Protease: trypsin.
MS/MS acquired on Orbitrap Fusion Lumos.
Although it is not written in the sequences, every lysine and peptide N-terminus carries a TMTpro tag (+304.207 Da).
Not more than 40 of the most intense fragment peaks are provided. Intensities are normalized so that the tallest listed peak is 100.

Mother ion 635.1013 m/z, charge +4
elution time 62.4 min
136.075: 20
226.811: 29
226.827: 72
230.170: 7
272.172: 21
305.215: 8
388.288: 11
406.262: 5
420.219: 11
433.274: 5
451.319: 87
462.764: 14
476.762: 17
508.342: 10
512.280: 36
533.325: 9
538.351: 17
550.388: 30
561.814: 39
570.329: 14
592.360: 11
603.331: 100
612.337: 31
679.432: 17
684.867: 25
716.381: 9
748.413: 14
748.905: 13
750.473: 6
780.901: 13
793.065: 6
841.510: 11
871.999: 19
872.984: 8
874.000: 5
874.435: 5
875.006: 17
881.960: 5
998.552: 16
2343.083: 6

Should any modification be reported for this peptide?
None.

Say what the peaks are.
m/z 451.319: y1 +K
m/z 550.388: y2 +V
m/z 679.432: y3 +E
m/z 750.473: y4 +A
m/z 462.764: y6++ +SS
m/z 433.274: b1 +Q
m/z 570.329: b2 +H
m/z 420.219: b5++ +PDG
m/z 476.762: b6++ +I
m/z 512.280: b7++ +A
m/z 561.814: b8++ +V
m/z 612.337: b9++ +T
m/z 603.331: b9-H2O++
m/z 684.867: b10-H2O++
m/z 136.075: Imm-Y
m/z 305.215: cleaved tag

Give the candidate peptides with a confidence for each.
QHPDGIAVTYINSSAEVK
Reliability: 99%

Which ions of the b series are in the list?
b1, b2, b5, b6, b7, b8 and b9.

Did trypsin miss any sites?
No.

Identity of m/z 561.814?
The annotation at m/z 561.814 is b8++, which stands for the first 8 residues (QHPDGIAV), charge 2+.

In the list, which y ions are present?
y1, y2, y3, y4 and y6.